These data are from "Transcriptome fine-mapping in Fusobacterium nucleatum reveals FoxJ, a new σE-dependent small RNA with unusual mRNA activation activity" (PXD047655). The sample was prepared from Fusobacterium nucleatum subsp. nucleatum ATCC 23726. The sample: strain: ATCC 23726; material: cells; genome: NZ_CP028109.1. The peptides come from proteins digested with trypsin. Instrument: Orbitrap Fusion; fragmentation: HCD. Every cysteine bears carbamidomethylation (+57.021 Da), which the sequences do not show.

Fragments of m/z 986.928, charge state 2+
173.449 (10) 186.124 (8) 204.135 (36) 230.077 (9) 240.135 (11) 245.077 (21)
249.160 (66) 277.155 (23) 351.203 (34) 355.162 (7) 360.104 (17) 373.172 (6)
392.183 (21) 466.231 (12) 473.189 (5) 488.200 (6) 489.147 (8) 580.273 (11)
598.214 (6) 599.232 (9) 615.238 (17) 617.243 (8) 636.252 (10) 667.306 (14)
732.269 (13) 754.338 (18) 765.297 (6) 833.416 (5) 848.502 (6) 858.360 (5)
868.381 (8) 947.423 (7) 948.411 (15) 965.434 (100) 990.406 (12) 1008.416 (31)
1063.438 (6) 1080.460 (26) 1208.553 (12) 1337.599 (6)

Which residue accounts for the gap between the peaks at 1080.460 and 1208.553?
gap=128.093; residue=lysine (K); residue mass=128.095

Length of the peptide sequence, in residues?
The peptide is 17 residues long.

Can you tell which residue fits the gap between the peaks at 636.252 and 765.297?
It works out to 129.045, which fits glutamate (E) (residue mass 129.043).

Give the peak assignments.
{"y9": 965.43, "a2": 249.16, "y2": 204.14, "y3": 351.20, "b8": 1008.42, "y10": 1080.46, "b2": 277.16, "b3": 392.18, "DE internal": 245.08, "y7": 754.34, "PNSSND internal": 615.24, "DED internal": 360.10, "y9-NH3": 948.41, "y6": 667.31, "y4": 466.23, "y11": 1208.55, "b8-H2O": 990.41, "y5": 580.27, "b5": 636.25, "ND internal": 230.08, "DEDE internal": 489.15, "y2-H2O": 186.12, "y8": 868.38, "y9-H2O": 947.42, "DEK-H2O internal": 355.16, "y12": 1337.60, "DEK internal": 373.17, "b6": 765.30, "y10-NH3": 1063.44, "DEKD internal": 488.20, "LDED internal": 473.19}

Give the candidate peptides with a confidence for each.
  YLDEDEKDPNSSNDFGK - 99%